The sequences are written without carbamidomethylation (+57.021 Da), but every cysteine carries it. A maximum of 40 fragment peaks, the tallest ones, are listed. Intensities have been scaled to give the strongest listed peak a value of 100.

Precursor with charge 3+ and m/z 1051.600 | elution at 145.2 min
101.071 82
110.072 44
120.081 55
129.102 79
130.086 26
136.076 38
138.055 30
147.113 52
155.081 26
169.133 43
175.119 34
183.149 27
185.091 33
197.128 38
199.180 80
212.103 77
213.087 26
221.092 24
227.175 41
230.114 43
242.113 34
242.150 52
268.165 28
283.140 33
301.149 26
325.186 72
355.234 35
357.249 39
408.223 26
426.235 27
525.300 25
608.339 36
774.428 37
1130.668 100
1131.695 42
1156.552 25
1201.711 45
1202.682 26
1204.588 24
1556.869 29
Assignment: IIQTAQTTPVQTVTIVQQAPLGQHQLPIK at M+1
Assignment confidence: 90%
Competing matches: none in contention
Mods: none
Elemental formula: C141H239N39O42
Bond coverage: 6 of 28
Protein: Forkhead box protein K2 (FOXK2, Q01167)
Position in protein: 545-573
Organism: Homo sapiens
Assignments: 101.071: immonium Q; 110.072: immonium H; 129.102: y1-H2O; 130.086: y1-NH3; 147.113: y1; 199.180: a2; 227.175: b2; 268.165: internal-PLG; 283.140: internal-QTA-H2O; 301.149: internal-QTA; 325.186: internal-PVQ; 355.234: b3; 357.249: y3; 426.235: internal-TPVQ; 525.300: internal-PVQTV; 1130.668: y10; 1201.711: y11

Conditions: Sample from Homo sapiens. PBMCs cultured untreated; cytoplasmic protein fraction isolated, digested and analysed by LC-MS/MS on a Q Exactive high-resolution mass spectrometer. Sample details: material: peripheral blood mononuclear cells; treatment: untreated control; extract: cytoplasmic proteins; method: LC-MS/MS, Q Exactive. The protein sample was treated with trypsin for digestion. The technique used to fragment the peptides was HCD.